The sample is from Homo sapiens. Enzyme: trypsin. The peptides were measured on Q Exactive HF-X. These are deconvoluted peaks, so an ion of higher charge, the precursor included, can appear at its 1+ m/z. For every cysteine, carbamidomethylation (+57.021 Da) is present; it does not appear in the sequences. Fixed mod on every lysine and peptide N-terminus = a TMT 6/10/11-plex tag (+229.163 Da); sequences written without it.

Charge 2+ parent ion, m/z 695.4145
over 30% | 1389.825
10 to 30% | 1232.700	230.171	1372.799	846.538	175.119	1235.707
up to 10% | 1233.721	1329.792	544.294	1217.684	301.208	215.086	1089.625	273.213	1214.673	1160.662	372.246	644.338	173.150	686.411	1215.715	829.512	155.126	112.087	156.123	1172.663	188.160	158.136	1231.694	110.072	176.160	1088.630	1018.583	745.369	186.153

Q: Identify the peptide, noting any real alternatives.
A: AAGDSNLKR
Reliability: 99%

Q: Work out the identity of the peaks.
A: 175.119 = y1+ | 846.538 = y5+ | 1018.583 = y7+ | 1089.625 = y8+ | 301.208 = b1+ | 372.246 = b2+ | 544.294 = b4+ | 745.369 = b6+ | 1215.715 = b8+ | 829.512 = y5-NH3+ | 273.213 = a1+ | 686.411 = parent-H2O++ | 1389.825 = parent+ | 112.087 = immonium R-NH3 | 230.171 = tag ion

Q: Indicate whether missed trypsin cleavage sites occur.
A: Missed sites: 1, after K8.

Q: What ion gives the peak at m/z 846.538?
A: m/z 846.538, ion y5+, the last 5 residues (SNLKR), charge 1+.

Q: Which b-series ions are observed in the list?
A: b1, b2, b4, b6 and b8.

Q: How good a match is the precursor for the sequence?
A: With a calculated m/z of 695.4144, the error comes to +0.2 ppm.